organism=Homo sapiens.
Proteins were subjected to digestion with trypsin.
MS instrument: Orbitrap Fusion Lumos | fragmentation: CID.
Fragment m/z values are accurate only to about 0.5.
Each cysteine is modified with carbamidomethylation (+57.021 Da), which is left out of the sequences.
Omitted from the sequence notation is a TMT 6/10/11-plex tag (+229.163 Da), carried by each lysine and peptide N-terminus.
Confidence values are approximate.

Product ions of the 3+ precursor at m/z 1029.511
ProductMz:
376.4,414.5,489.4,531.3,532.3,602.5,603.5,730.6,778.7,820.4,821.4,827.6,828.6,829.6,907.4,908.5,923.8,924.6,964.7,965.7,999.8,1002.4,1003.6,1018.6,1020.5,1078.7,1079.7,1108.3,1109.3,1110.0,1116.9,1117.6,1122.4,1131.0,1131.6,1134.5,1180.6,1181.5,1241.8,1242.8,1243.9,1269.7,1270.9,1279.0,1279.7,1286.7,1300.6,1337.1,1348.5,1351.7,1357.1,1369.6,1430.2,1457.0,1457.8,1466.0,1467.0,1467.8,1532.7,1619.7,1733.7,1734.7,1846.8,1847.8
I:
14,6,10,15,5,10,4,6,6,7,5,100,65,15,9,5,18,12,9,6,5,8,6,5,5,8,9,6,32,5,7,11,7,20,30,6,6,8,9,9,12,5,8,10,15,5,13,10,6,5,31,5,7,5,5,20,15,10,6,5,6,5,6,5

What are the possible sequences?
1. WDCESICSTYSNLYNHPQLIK - 0.99

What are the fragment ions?
376.4,y1
414.5,y5^2
489.4,y2
531.3,b2
532.3,b2 isotope
602.5,y3
603.5,y3 isotope
730.6,y4
778.7,y11^2
820.4,b4
821.4,b4 isotope
827.6,y5
828.6,y5 isotope
907.4,b5
908.5,b5 isotope
923.8,b13^2
964.7,y6
965.7,y6 isotope
1002.4,b6-H2O
1003.6,b6-H2O isotope
1020.5,b6
1078.7,y7
1131.0,b16^2
1180.6,b7
1241.8,y8
1242.8,y8 isotope
1269.7,y19-H2O^2
1279.0,y19^2

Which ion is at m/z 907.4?
That peak, m/z 907.4, is b5: the first 5 residues (WDCES), charge 1+.

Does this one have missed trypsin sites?
No site was missed.